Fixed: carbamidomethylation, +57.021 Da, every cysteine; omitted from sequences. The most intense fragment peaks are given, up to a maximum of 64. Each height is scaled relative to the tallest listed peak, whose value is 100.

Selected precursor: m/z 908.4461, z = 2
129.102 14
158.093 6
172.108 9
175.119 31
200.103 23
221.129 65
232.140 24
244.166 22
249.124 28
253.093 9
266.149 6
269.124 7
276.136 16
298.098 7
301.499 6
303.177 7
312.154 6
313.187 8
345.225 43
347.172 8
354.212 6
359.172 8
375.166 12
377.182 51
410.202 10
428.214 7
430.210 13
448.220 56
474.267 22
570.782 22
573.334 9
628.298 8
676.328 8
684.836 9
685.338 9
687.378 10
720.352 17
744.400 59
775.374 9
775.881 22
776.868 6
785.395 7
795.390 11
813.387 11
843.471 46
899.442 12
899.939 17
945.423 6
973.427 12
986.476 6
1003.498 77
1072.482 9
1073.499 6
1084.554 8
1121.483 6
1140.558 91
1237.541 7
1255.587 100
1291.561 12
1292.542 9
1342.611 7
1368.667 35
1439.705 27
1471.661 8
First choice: TFQAIDHCVGNVELGR, 0.99
PTMs: only the fixed ones
Formula: C77H122N24O25S
Monoisotopic mass: 1814.8734 Da
Mass error: +2.4 ppm
Matched intensity: 87%
Cleavages seen: 14 of 15
Observed mass: 1814.878 Da
Order not fixed by the main ion series: T1-F2
Peak labels: 158.093 -> y1-NH3, 172.108 -> int(QA-CO), 175.119 -> y1, 200.103 -> int(QA), 221.129 -> a2, 232.140 -> y2, 249.124 -> b2, 253.093 -> int(DH), 276.136 -> int(FQ), 298.098 -> int(HC), 313.187 -> int(QAI), 345.225 -> y3, 347.172 -> int(FQA), 359.172 -> b3-H2O, 377.182 -> b3, 428.214 -> int(QAID), 430.210 -> b4-H2O, 448.220 -> b4, 474.267 -> y4, 570.782 -> y10(2+), 573.334 -> y5, 628.298 -> y11(2+), 676.328 -> b6, 684.836 -> y12(2+), 685.338 -> y12(2+) 13C, 687.378 -> y6, 720.352 -> y13(2+), 744.400 -> y7, 775.374 -> y14-H2O(2+), 775.881 -> y14-NH3(2+), 785.395 -> a7, 813.387 -> b7, 843.471 -> y8, 899.442 -> precursor-H2O(2+), 899.939 -> precursor-NH3(2+), 945.423 -> a8, 973.427 -> b8, 986.476 -> y9-NH3, 1003.498 -> y9, 1072.482 -> b9, 1140.558 -> y10, 1255.587 -> y11, 1342.611 -> b12, 1368.667 -> y12, 1439.705 -> y13, 1471.661 -> b13

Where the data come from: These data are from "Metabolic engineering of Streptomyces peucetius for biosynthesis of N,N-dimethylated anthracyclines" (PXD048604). Sample: Streptomyces peucetius subsp. caesius. The enzyme used for digestion was trypsin. Recorded with HCD fragmentation (instrument: Q Exactive HF).